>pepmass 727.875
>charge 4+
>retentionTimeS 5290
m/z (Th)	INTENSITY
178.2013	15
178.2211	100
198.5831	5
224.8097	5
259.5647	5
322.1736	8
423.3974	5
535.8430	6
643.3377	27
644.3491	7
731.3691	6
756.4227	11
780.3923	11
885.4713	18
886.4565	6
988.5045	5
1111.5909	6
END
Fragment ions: 643.3377 = y5; 322.1736 = y5++; 756.4227 = y6 +L; 885.4713 = y7 +E; 1111.5909 = b9; 780.3923 = b13++
Hits:
1) VLK(gg)HGGELYFSDVYTSLELPEEIR [60%]
Precursor neutral mass: 2907.471 Da

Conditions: Species sampled: Homo sapiens. Sample details: strain: HEK293T; material: cells; genotype: mysterin RING finger and ATPase mutant (H4014N/K2426A/K2775A) overexpression; extract: K-ε-GG ubiquitin remnant peptide enrichment. The digesting enzyme was trypsin. Recorded with HCD fragmentation (instrument: Orbitrap Fusion Lumos).